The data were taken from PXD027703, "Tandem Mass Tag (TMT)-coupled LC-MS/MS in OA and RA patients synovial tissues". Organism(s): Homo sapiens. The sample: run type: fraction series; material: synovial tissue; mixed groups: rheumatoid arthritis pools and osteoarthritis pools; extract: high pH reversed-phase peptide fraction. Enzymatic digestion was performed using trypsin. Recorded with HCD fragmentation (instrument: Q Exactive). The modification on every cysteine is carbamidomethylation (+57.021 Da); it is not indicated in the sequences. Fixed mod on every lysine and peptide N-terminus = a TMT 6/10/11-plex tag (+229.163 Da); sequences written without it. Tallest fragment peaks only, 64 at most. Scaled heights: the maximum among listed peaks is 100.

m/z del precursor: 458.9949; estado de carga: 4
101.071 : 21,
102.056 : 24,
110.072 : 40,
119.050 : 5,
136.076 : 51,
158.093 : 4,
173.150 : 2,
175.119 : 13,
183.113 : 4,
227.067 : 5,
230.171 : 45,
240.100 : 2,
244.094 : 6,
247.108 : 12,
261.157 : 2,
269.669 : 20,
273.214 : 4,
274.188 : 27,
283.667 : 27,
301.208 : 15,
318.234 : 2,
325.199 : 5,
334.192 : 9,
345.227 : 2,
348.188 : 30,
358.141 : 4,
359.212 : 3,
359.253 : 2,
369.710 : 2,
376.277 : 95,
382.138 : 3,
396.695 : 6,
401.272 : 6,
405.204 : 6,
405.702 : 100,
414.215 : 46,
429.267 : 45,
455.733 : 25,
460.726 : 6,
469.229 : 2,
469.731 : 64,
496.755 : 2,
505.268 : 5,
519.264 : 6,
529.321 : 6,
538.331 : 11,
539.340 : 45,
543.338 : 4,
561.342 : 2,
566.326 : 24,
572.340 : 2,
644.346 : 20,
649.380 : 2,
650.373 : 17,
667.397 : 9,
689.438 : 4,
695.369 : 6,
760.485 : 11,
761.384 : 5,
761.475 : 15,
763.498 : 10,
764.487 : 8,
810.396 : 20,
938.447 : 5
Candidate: AQHEDQVEQYK
Estimated confidence: almost certain
Chemical formula: C74[13C]8H127N19[15N]2O26 | Calculated mass: 1831.9470 Da | Precursor error: +1.9 ppm | Intensity explained: 71% | From protein: Prelamin-A/C (LMNA, P02545) | Measured neutral mass: 1831.950 Da | Residues whose order the peaks leave open: none
Peaks accounted for: 376.277 (y1), 539.340 (y2), 667.397 (y3), 301.208 (b1), 429.267 (b2), 566.326 (b3), 283.667 (b3^2+), 695.369 (b4), 348.188 (b4^2+), 810.396 (b5), 405.702 (b5^2+), 938.447 (b6), 469.731 (b6^2+), 519.264 (b7^2+), 359.253 (y1-17), 650.373 (y3-17), 396.695 (b5-18^2+), 460.726 (b6-18^2+), 273.214 (a1), 401.272 (a2), 538.331 (a3), 244.094 (int(DQ)), 382.138 (int(HED)), 101.071 (immonium Q), 102.056 (immonium E), 110.072 (immonium H), 136.076 (immonium Y), 230.171 (intact tag)